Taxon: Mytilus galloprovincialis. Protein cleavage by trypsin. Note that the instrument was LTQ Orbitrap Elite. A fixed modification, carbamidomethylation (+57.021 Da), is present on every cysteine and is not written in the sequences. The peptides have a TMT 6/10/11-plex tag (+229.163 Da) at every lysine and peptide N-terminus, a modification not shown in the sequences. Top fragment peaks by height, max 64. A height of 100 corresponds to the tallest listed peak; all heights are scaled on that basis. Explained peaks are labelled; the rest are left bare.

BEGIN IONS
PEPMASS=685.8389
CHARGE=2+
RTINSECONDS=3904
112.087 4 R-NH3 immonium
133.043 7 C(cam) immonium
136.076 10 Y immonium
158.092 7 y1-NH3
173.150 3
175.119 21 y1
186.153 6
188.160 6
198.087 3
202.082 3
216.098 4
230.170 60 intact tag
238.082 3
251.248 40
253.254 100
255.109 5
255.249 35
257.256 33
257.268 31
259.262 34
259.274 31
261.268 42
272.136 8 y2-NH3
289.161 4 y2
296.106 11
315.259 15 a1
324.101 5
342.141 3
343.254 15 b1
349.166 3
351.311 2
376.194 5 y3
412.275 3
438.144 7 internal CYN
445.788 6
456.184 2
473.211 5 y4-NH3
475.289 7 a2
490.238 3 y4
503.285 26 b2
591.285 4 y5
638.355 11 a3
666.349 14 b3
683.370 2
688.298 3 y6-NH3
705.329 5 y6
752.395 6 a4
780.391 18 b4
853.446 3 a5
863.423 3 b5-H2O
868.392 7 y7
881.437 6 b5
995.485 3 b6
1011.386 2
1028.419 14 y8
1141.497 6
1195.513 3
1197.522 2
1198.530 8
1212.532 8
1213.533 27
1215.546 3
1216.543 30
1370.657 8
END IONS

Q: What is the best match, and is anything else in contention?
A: LCYNTNSNR (confidence 0.99)

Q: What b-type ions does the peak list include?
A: b1, b2, b3, b4, b5 and b6.

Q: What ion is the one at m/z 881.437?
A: mz=881.437; ion=b5; description=the first 5 residues (LCYNT), charge 1+